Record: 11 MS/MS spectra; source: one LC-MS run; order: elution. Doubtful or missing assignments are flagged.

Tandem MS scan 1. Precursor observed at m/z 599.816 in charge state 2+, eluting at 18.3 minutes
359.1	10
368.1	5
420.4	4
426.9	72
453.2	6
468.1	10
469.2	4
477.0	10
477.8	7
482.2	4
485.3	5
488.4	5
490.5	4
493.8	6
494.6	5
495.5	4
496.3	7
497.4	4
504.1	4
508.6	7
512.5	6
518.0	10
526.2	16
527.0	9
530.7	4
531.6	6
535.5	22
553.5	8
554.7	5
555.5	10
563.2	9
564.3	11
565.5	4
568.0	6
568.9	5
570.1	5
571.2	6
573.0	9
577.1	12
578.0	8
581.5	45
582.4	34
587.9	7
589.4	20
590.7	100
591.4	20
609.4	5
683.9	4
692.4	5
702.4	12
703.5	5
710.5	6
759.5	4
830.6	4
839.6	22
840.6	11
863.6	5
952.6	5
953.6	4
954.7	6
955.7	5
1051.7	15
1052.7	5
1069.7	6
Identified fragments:
359.1 → b3
477.0 → b8^2
488.4 → y4
496.3 → b4
526.2 → b9^2 or y9-18^2
535.5 → y9^2
589.4 → y5
590.7 → precursor-18^2
609.4 → b5
692.4 → b6-18
702.4 → y6
703.5 → y6 isotope
710.5 → b6
839.6 → y7
840.6 → y7 isotope
952.6 → b8
954.7 → y8
1051.7 → b9
1069.7 → y9
Candidate: KDDHLTNQVK via the M+1 peak
Match confidence: confident, 99%
Not ruled out: n/a
Molecular formula: C50H84N16O18
Backbone bonds with an ion: 8 of 9

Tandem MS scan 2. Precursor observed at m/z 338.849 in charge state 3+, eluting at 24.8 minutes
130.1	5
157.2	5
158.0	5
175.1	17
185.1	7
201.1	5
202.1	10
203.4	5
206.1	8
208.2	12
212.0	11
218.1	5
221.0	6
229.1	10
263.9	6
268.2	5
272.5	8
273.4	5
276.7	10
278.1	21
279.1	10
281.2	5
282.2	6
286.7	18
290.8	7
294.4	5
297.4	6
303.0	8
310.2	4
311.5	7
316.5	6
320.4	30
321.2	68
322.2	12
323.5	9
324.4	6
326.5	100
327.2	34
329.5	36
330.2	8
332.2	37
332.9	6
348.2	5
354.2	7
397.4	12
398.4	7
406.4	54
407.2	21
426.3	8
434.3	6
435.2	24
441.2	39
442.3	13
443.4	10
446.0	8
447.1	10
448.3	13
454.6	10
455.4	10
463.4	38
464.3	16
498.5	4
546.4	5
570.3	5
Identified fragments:
202.1 → b2
321.2 → b3-17
330.2 → y2-18 or y5-18^2
348.2 → y2
435.2 → y3
Candidate: SNK(+8.01)LESYR(+10.01)
Match confidence: confident, 98%
Not ruled out: n/a
Molecular formula: C30[13C]12H69N7[15N]6O15
Backbone bonds with an ion: 3 of 7

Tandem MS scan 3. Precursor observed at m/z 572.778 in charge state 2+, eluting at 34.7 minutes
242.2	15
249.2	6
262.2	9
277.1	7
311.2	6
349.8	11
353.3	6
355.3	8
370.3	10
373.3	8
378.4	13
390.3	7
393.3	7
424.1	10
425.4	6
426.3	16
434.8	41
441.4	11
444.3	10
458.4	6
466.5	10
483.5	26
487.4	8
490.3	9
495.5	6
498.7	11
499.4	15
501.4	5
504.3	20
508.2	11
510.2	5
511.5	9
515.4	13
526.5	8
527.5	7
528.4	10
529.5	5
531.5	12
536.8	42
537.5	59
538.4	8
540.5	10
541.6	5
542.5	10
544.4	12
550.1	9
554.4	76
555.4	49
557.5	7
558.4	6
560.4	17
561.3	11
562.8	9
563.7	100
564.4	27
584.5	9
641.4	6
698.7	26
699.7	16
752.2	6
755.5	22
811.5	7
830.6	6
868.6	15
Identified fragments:
249.2 → a2
262.2 → y2
277.1 → b2
349.8 → y6^2
378.4 → y7^2 or b6^2
434.8 → y8^2
487.4 → y5-17
499.4 → y9^2
504.3 → y5
563.7 → precursor-18^2
641.4 → b5
755.5 → y7 or b6
868.6 → y8
Candidate: FELGH(+57.02)NGASR
Match confidence: likely, 75%
Not ruled out: n/a

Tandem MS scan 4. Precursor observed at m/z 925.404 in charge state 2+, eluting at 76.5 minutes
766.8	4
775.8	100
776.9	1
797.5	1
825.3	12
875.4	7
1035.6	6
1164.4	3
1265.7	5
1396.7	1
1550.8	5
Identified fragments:
775.8 → y13^2
797.5 → b8-18
825.3 → y14^2
875.4 → y7
1035.6 → y8
1164.4 → y9
1265.7 → y10
1396.7 → y11
1550.8 → y13
Candidate: ISVPGMTEC(+57.02)PNC(+57.02)GEYK(+8.01)
Match confidence: probable, 90%
Not ruled out: n/a
Molecular formula: C70[13C]6H120N18[15N]2O27S3
Backbone bonds with an ion: 7 of 15

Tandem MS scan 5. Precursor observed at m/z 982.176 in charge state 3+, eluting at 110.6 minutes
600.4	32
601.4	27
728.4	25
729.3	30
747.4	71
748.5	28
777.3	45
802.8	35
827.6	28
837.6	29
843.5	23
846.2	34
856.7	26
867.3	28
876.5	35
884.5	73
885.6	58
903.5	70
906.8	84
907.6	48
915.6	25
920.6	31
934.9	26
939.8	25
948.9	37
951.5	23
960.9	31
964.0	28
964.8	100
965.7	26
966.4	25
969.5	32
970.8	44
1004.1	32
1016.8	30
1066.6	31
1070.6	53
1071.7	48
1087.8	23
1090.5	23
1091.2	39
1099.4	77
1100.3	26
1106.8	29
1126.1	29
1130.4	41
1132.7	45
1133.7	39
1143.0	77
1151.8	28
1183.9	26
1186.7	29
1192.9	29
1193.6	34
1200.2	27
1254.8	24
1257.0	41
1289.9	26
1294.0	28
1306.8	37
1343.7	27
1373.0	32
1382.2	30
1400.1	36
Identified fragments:
747.4 → y7
748.5 → y7 isotope
777.3 → y15^2
876.5 → y8
948.9 → b18^2
1099.4 → b21^2
1143.0 → b22^2
1186.7 → y23-18^2
1257.0 → b24^2
Candidate: QIAQLLGADTHEIIFTSGATESNNTAIK via the M+1 peak
Match confidence: unlikely, 30%
Not ruled out: n/a

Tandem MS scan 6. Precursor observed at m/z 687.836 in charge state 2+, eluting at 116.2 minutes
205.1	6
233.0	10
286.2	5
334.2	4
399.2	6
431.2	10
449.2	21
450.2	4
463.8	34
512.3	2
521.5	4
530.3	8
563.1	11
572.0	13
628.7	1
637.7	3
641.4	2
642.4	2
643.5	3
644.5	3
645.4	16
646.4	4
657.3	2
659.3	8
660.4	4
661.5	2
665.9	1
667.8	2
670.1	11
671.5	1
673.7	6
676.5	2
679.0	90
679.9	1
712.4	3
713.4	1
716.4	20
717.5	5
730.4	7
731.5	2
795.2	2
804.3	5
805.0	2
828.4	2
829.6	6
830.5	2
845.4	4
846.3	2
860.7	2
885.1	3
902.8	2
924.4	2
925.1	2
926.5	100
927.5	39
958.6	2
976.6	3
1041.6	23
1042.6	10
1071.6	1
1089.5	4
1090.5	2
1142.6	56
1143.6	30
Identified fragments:
205.1 → a2
233.0 → b2
286.2 → y2
334.2 → b3
399.2 → y3
431.2 → b4-18
449.2 → b4
450.2 → b4 isotope
463.8 → y8^2
521.5 → y9^2
530.3 → y4
563.1 → y10-18^2
572.0 → y10^2
641.4 → b6-18
645.4 → y5
646.4 → y5 isotope
659.3 → b6
660.4 → b6 isotope
679.0 → precursor-18^2
712.4 → b7-18
713.4 → b7-18 isotope
716.4 → y6
717.5 → y6 isotope
730.4 → b7
731.5 → b7 isotope
829.6 → y7
830.5 → y7 isotope
845.4 → b8
846.3 → b8 isotope
926.5 → y8
927.5 → y8 isotope
976.6 → b9
1041.6 → y9
1042.6 → y9 isotope
1089.5 → b10
1090.5 → b10 isotope
1142.6 → y10
1143.6 → y10 isotope
Candidate: TMTDPIADMLTR(+10.01)
Match confidence: confident, 99%
Not ruled out: n/a
Molecular formula: C50[13C]6H97N11[15N]4O20S2
Backbone bonds with an ion: 9 of 11

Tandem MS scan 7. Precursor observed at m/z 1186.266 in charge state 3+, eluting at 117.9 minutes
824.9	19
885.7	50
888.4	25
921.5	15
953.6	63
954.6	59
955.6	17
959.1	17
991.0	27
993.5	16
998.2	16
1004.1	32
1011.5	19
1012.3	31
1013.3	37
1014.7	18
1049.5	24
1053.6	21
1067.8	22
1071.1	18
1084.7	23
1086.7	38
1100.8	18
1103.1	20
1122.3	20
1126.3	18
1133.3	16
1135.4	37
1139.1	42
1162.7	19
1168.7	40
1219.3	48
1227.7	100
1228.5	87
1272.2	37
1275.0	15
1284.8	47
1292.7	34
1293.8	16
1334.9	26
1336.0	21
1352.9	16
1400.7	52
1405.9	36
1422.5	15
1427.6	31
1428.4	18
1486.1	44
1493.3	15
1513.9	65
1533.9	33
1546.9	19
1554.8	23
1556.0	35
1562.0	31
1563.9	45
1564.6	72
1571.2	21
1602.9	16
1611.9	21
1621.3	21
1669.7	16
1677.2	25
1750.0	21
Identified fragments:
885.7 → y9
888.4 → b10
953.6 → b27^3
1014.7 → y10
1053.6 → y19^2
1067.8 → b21-18^2
1122.3 → y20^2
1133.3 → b22^2
1139.1 → y32^3
1272.2 → b24^2
1284.8 → y23^2
1292.7 → y12
1293.8 → y12 isotope
1405.9 → y13
1427.6 → y26^2
1513.9 → y28^2
1533.9 → y14
1564.6 → y29^2
1611.9 → b31-18^2 or y30-18^2
1750.0 → y16
Candidate: AASSLTGDNATIPN(+0.98)HKDITDQLDYEGELGIVIGK
Match confidence: possible, 50%
Not ruled out: AASSLTGDNATIPNHKDITDQLDYEGELGIVIGK via the M+1 peak, unlikely, 30%; AASSLTGDN(+0.98)ATIPNHKDITDQLDYEGELGIVIGK, unlikely, 5%

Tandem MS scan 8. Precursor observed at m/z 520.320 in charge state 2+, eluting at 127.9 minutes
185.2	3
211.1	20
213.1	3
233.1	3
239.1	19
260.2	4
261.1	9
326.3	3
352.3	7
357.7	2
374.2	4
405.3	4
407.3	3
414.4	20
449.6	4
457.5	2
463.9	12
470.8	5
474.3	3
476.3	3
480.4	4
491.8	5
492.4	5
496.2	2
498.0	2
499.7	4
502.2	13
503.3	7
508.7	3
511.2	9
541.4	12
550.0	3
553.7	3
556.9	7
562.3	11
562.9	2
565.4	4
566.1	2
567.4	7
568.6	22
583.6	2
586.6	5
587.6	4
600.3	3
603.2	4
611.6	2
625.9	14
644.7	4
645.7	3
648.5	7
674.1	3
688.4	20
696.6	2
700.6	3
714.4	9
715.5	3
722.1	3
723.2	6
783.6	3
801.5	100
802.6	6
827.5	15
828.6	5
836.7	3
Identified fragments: none
Candidate: unidentified

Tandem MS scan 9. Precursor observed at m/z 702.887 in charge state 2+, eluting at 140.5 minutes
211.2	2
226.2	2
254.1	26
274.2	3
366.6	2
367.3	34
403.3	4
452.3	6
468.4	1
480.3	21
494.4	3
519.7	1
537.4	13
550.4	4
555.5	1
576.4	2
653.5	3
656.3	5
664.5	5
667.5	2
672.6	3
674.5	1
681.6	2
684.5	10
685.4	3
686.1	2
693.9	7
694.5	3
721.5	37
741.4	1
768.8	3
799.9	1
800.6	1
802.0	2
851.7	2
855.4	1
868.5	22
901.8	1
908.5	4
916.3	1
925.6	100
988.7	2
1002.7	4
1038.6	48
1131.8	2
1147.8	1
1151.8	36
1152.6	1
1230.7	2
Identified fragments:
226.2 → a2
254.1 → b2
274.2 → y2
367.3 → b3
403.3 → y3
452.3 → a4
480.3 → b4
537.4 → b5
550.4 → y4
664.5 → y5
667.5 → b6-17
684.5 → b6
685.4 → b6 isotope
693.9 → precursor-18^2
721.5 → y6
868.5 → y7
908.5 → y8-17
925.6 → y8
1002.7 → b9
1038.6 → y9
1151.8 → y10
1152.6 → y10 isotope
1230.7 → b11
Candidate: (+26.02)-VQLIGFGNFEVR
Match confidence: likely, 75%
Not ruled out: n/a

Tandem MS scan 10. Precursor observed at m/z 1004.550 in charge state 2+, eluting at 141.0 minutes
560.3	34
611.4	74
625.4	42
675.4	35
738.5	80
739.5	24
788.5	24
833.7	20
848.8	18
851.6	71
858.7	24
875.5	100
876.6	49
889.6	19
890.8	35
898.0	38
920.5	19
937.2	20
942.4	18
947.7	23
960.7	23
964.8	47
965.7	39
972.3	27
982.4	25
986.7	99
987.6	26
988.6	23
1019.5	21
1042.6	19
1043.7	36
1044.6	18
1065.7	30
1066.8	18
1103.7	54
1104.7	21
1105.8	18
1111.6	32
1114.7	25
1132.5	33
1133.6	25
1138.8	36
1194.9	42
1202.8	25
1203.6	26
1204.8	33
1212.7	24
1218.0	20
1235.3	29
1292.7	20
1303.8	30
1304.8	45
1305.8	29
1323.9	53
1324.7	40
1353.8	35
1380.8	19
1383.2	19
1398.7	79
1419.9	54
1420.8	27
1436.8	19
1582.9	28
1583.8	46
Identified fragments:
625.4 → y5
738.5 → y6
739.5 → y6 isotope
851.6 → y7
890.8 → y15^2
964.8 → y8
1043.7 → b9
1044.6 → b9 isotope
1065.7 → y9
1066.8 → y9 isotope
1138.8 → b10-18
1194.9 → y10
1323.9 → y11
1324.7 → y11 isotope
1436.8 → y12
Candidate: NIIETIEETLIIQQHGR via the M+1 peak
Match confidence: confident, 99%
Not ruled out: n/a
Molecular formula: C87H147N25O29
Backbone bonds with an ion: 9 of 16

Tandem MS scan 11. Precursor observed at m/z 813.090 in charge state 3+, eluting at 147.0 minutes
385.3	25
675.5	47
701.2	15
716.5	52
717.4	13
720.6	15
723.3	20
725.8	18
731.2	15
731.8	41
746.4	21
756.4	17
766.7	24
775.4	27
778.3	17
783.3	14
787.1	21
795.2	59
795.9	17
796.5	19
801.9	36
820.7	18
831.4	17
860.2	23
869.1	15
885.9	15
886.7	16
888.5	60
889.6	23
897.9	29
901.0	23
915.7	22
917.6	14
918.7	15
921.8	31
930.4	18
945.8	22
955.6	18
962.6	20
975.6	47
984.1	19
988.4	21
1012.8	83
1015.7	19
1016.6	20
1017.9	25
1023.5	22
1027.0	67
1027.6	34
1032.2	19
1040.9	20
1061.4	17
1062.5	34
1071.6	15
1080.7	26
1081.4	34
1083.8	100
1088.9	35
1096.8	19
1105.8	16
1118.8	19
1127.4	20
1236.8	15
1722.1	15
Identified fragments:
385.3 → y3
675.5 → b12^2
716.5 → y6
717.4 → y6 isotope
723.3 → b13-18^2
731.8 → b13^2
766.7 → b14-18^2
775.4 → b14^2
795.2 → b15-18^2
831.4 → y7
888.5 → y8
889.6 → y8 isotope
901.0 → b17-18^2
917.6 → b8
945.8 → b18^2
975.6 → y9
988.4 → y18^2
1016.6 → b9
1023.5 → y19^2
1027.0 → b19^2
1071.6 → y10-17 or y20-18^2
1080.7 → y20^2
1083.8 → b20^2
1088.9 → y10
1236.8 → b11
1722.1 → b16
Candidate: (+57.02)-GYNAVNQIVGYLLSGDPAYIPR
Match confidence: possible, 50%
Not ruled out: n/a

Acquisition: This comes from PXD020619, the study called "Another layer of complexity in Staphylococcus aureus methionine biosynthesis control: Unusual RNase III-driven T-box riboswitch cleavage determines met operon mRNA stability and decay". The origin of the sample is Staphylococcus aureus subsp. aureus str. Newman. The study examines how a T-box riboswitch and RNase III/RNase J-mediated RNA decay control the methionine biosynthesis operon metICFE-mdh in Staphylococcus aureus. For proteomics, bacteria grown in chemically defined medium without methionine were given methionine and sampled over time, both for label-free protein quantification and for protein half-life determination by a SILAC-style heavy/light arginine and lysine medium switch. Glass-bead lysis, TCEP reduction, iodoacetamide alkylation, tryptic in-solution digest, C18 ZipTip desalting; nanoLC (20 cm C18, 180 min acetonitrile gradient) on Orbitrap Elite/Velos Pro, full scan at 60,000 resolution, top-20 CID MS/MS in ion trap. Proteolysis: trypsin. Acquired with CID fragmentation. MS2 resolution: low (0.5 m/z tolerance).